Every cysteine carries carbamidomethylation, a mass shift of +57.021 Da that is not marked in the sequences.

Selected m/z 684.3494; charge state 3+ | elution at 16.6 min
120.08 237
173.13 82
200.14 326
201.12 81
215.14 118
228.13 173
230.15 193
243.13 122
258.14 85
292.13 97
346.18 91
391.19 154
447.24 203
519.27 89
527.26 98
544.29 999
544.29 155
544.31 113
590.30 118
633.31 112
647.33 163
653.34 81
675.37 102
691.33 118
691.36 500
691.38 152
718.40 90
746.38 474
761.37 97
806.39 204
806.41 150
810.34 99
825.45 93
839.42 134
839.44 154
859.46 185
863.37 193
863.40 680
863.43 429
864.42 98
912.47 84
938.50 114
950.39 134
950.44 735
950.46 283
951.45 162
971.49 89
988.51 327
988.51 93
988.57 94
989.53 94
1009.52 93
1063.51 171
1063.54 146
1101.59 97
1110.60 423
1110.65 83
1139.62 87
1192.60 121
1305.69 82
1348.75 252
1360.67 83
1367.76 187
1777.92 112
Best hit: NIYQAGVLELSGDFPGQSR, high
Mods: none | Elemental formula: C90H139N25O30 | Calculated monoisotopic mass: 2050.0120 Da | Matched intensity: 53% | Cleavages seen: 13 of 18 | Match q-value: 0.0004
Fragment matches:
imm F	120.08
LS-CO internal	173.13
a2	200.14
LS internal	201.12
LE-CO internal	215.14
b2	228.13
LE internal	243.13
YQ internal	292.13
y6++	346.18
b3	391.19
y4	447.24
b4	519.27
y5-NH3	527.26
y5	544.29
b5	590.30
y6	691.36
b7	746.38
y7	806.39
b8	859.46
y8	863.40
y9	950.44
b9-NH3	971.49
b9	988.51
y10	1063.51
b10	1101.59
b13	1360.67

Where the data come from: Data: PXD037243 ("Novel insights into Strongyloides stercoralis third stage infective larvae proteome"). Source organism: Strongyloides stercoralis. Proteins were subjected to digestion with trypsin. Mass spectrometer: TripleTOF 5600.